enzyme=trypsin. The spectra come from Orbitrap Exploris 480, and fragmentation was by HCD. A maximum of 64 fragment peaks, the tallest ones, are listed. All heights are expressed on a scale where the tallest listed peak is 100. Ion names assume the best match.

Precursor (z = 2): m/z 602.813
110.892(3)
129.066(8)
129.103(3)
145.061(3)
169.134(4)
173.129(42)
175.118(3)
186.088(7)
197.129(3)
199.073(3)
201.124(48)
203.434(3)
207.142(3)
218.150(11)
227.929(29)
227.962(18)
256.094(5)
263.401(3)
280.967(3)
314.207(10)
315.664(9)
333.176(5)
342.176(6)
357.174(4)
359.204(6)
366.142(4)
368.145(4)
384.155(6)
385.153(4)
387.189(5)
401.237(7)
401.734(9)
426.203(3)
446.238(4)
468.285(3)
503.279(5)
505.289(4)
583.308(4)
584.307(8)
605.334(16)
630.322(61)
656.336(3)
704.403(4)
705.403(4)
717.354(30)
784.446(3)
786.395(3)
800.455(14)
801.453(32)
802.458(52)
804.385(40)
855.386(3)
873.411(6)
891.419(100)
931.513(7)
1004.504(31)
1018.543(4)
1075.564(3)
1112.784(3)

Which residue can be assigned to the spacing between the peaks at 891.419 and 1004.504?
Gap of 113.085 observed, consistent with residue mass 113.084 for leucine or isoleucine (L/I).

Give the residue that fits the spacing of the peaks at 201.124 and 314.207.
The peaks are 113.083 apart, matching leucine or isoleucine (L/I) with residue mass 113.084.

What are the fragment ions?
y1 (175.118) | y3 (359.204) | y4 (446.238) | y6 (630.322) | y6++ (315.664) | y7 (717.354) | y8 (804.385) | y9 (891.419) | y10 (1004.504) | b2 (201.124) | b3 (314.207) | b4 (401.237) | y3-NH3 (342.176) | y9-H2O (873.411) | a2 (173.129)

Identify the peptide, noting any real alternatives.
SLISSSPSSPSR
Confidence: near certain, 99%